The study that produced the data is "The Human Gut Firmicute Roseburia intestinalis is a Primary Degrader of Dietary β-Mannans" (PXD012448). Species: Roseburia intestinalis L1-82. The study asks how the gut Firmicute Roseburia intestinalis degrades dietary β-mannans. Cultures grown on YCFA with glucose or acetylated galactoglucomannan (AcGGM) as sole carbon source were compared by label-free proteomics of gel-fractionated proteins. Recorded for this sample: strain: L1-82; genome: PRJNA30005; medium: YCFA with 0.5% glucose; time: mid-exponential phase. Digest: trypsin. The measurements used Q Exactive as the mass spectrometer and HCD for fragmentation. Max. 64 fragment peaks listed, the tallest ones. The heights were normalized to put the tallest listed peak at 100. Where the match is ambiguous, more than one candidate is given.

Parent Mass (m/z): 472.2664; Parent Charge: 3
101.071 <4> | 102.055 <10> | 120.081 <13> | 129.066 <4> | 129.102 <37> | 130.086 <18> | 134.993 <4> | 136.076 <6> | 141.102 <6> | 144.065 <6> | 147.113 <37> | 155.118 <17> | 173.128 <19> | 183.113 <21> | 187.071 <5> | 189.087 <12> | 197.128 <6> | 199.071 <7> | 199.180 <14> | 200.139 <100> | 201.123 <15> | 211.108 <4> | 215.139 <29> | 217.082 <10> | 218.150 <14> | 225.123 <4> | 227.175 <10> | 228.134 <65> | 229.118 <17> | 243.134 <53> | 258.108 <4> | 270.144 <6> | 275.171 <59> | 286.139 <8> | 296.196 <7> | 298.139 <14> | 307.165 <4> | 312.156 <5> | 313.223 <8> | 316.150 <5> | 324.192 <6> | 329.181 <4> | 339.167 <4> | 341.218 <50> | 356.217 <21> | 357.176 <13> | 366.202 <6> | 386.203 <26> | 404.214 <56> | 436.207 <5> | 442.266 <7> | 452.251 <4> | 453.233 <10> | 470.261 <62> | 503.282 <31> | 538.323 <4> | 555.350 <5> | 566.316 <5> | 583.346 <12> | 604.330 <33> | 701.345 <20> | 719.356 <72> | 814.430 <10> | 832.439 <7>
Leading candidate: NLLEIIDTVEGAK, probability 99%
PTMs: none | Elemental formula: C62H107N15O22 | Monoisotopic mass: 1413.7715 Da | Precursor error: +4.1 ppm | Bonds covered: 11 of 12 | Source protein: Histidine--tRNA ligase (hisS, C7G6Y8) | Precursor neutral mass: 1413.777 Da | Order taken from the database: N1-L2
Fragment ions: y1 = 147.113, y2 = 218.150, y3 = 275.171, y4 = 404.214, y5 = 503.282, y6 = 604.330, y7 = 719.356, y8 = 832.439, b2 = 228.134, b3 = 341.218, b4 = 470.261, b5 = 583.346, y1-H2O = 129.102, y1-NH3 = 130.086, y2-NH3 = 201.123, y4-H2O = 386.203, y7-H2O = 701.345, y8-H2O = 814.430, b2-NH3 = 211.108, b3-NH3 = 324.192, b4-H2O = 452.251, b4-NH3 = 453.233, b5-NH3 = 566.316, a2 = 200.139, a3 = 313.223, a4 = 442.266, a5 = 555.350, int(GA-CO) = 101.071, int(GA) = 129.066, int(EG) = 187.071, int(DT-CO) = 189.087, int(DT-H2O) = 199.071, int(LL-CO) = 199.180, int(LE-CO) = 215.139, int(DT) = 217.082, int(LE-H2O) = 225.123, int(LL) = 227.175, int(ID) = 229.118, int(LE) = 243.134, int(EGA) = 258.108, int(VEG) = 286.139, int(DTV-H2O) = 298.139, int(DTV) = 316.150, int(LLE) = 356.217, int(VEGA) = 357.176, immonium E = 102.055